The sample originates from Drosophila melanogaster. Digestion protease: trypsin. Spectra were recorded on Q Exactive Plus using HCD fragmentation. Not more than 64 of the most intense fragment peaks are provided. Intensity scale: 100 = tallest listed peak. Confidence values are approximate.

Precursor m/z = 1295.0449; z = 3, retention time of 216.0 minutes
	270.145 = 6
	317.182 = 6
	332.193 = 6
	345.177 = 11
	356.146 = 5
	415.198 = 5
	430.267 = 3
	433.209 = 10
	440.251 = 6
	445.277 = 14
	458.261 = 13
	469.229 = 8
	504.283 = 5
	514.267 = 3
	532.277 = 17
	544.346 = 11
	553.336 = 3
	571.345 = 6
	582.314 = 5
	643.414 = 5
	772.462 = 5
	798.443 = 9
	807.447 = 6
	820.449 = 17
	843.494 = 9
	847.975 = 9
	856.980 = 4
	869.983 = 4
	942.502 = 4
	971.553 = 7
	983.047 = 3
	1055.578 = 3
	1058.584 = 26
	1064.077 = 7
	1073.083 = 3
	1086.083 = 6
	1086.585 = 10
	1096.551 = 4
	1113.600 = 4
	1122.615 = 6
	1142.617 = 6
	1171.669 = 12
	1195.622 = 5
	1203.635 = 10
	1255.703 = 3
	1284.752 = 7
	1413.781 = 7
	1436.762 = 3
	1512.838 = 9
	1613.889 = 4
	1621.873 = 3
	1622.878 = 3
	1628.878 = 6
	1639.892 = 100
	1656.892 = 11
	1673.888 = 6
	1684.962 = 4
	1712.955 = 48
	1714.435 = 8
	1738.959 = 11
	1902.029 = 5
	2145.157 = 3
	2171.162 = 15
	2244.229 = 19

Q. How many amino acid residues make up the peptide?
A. Residues: 38.

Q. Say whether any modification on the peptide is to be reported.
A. No, there is none to report.

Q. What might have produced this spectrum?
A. {"STGVIIGGSTSSRPLVTVPATYVPEELISQAEVVLQGK": "98%"}

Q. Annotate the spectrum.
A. y3 at 332.19 | y4 at 445.28 | y5 at 544.35 | y6 at 643.41 | y7 at 772.46 | y8 at 843.49 | y9 at 971.55 | y10 at 1058.58 | y11 at 1171.67 | y12 at 1284.75 | y15 at 1639.89 | y15++ at 820.45 | y16 at 1738.96 | y16++ at 869.98 | y17 at 1902.03 | y20 at 2171.16 | y20++ at 1086.08 | y32++ at 1656.89 | b4 at 345.18 | b5 at 458.26 | b6 at 571.35 | b13 at 1203.64 | b15 at 1413.78 | b16 at 1512.84 | b17 at 1613.89 | b17++ at 807.45 | b18 at 1712.96 | b18++ at 856.98 | b22 at 2145.16 | b22++ at 1073.08 | b23 at 2244.23 | b23++ at 1122.62 | y15-H2O at 1621.87 | y15-NH3 at 1622.88 | b5-H2O at 440.25 | b6-H2O at 553.34 | b17-H2O++ at 798.44 | b18-H2O++ at 847.98 | b22-H2O++ at 1064.08 | a4 at 317.18 | a5 at 430.27 | a18 at 1684.96 | internal-PAT at 270.15 | internal-PEE at 356.15 | internal-PATY at 433.21 | internal-PEEL at 469.23 | internal-PATYV at 532.28 | internal-PEELI at 582.31 | y20++ isotope at 1086.59

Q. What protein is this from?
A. E3 ubiquitin-protein ligase hyd (hyd, P51592), residues 133 to 170; the same sequence is also encoded elsewhere (other genes: 1).